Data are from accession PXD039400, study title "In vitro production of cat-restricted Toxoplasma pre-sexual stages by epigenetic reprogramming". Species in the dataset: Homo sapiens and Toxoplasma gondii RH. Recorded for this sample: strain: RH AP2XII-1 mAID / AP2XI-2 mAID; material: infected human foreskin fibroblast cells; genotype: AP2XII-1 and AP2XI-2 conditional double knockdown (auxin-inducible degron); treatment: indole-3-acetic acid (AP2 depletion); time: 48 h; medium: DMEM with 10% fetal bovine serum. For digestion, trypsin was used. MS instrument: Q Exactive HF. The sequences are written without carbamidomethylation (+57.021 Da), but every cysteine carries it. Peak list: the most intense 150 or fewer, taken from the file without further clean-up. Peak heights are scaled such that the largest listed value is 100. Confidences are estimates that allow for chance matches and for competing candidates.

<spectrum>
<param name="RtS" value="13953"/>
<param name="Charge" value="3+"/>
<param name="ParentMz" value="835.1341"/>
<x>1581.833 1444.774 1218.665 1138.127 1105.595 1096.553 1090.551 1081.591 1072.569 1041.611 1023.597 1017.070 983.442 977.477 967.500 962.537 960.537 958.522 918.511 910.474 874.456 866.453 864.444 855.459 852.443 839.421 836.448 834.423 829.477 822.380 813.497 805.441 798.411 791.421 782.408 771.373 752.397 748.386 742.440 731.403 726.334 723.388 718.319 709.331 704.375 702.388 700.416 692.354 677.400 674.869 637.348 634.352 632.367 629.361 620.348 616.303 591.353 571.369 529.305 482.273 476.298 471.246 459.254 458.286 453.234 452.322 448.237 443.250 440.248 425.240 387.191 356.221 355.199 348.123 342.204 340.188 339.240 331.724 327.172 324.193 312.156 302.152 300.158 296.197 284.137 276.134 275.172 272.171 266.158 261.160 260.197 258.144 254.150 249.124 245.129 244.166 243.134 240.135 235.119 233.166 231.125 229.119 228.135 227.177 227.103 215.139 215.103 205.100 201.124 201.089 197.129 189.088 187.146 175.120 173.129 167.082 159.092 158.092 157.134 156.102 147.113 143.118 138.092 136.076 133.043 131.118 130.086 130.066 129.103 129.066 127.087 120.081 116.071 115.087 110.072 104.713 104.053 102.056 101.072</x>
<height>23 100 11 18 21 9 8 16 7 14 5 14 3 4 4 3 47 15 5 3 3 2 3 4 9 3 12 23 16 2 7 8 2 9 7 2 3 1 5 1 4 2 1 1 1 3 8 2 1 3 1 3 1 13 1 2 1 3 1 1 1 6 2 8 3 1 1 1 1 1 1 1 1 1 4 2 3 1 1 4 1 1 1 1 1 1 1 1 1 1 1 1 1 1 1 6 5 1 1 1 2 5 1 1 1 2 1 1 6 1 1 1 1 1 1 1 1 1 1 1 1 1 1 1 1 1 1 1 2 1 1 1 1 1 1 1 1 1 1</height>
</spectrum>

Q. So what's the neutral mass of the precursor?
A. Mass (neutral) 2502.380 Da, computed as (m/z − 1.00728) × 3.

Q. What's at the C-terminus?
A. Lysine, written K.

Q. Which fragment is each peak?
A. y1 +K 147.113 | y2 +P 244.166 | y4 +SQ 459.254 | y6 +GI 629.361 | y7 +L 742.440 | y8 +S 829.477 | y9 +E 958.522 | y10 +F 1105.595 | y11 +L 1218.665 | y13 +PE 1444.774 | y14 +H 1581.833 | y14²⁺ 791.421 | y15²⁺ +K 855.459 | y17²⁺ +PI 960.537 | y18²⁺ +L 1017.070 | y19²⁺ +E 1081.591 | y20²⁺ +I 1138.127 | b2 +EV 229.119 | b3 +I 342.204 | b4 +E 471.246 | y1-H2O 129.103 | y1-NH3 130.086 | y3-NH3 355.199 | y14-H2O²⁺ 782.408 | b3-H2O 324.193 | b4-H2O 453.234 | b9-H2O 1041.611 | b11-H2O²⁺ 634.352 | a1 102.056 | a2 201.124 | a4 443.250 | internal IE-CO 215.139 | internal PE 227.103 | internal LF-CO 233.166 | internal HP 235.119 | internal SLG-H2O 240.135 | internal IE 243.134 | internal SLG 258.144 | internal LF 261.160 | internal PIK 339.240 | internal ELP 340.188 | internal IEL 356.221 | internal ESLG 387.191 | internal LPIK 452.322 | internal PIKH 476.298 | internal PELFE 616.303 | immonium Q 101.072 | immonium H 110.072 | immonium F 120.081

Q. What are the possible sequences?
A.
#1 EVIELPIKHPELFESLGISQPK (99%)

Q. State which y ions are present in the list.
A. y1, y2, y4, y6, y7, y8, y9, y10, y11, y13, y14, y15, y17, y18, y19 and y20.

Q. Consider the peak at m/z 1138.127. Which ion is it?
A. m/z 1138.127 corresponds to y20²⁺, i.e. the last 20 residues (IELPIKHPELFESLGISQPK), charge 2+.